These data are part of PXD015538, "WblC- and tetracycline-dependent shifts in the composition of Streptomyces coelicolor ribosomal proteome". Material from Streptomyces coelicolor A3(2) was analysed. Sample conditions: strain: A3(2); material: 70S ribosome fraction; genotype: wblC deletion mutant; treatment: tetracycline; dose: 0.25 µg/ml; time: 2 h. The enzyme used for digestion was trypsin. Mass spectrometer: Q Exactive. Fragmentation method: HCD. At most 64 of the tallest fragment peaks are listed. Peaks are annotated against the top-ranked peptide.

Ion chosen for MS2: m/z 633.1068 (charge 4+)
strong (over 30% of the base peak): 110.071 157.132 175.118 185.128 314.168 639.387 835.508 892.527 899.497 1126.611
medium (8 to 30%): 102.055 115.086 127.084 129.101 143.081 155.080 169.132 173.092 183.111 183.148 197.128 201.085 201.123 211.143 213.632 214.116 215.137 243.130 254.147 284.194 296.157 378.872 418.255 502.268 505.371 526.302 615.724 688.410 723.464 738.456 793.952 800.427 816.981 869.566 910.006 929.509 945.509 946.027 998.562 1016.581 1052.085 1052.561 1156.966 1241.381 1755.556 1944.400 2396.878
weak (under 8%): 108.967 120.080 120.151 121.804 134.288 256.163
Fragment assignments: 175.118 = y(1) | 526.302 = y(4) | 639.387 = y(5) | 738.456 = y(6) | 835.508 = y(7) | 418.255 = y(7)^2 | 892.527 = y(8) | 816.981 = y(15)^2 | 910.006 = y(17)^2 | 945.509 = y(18)^2 | 1016.581 = y(20)^2 | 1052.085 = y(21)^2 | 185.128 = b(2) | 314.168 = b(3) | 946.027 = b(20)^2 | 296.157 = b(3)-H2O | 157.132 = a(2) | 115.086 = AA-CO internal | 127.084 = GP-CO internal | 143.081 = AA internal | 155.080 = GP internal | 169.132 = PV-CO internal | 173.092 = AT internal | 197.128 = PV internal | 201.085 = AE internal | 214.116 = AAA internal | 215.137 = LT internal | 243.130 = EL internal | 254.147 = GPV internal | 256.163 = LAA internal | 102.055 = immonium E | 110.071 = immonium H
Plausible peptides:
- LAELAAAAGEDRLLATAGPVLTHLR: very strong, 99%
Modified residues: none
Chemical formula: C111H189N33O34
Theoretical neutral mass: 2528.4075 Da
Precursor mass error: -3.7 ppm
Intensity explained: 67%
Bonds covered: 13 of 24
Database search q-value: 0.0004
Protein match: Regulator (SCO5552, O86533)
Residues: 68-92
Taxon: Streptomyces coelicolor
Measured neutral mass: 2528.398 Da
Order not fixed by the main ion series: L1-A2, G9-E10, D11-A17, T22-L24
Likely co-fragmented peptide: ISIPLIHQVVVAQNAAAR, 3+, precursor 634.04. Ions: 201.123 = b(2) | 502.268 = y(5) | 800.427 = y(8) | 899.497 = y(9) | 998.562 = y(10)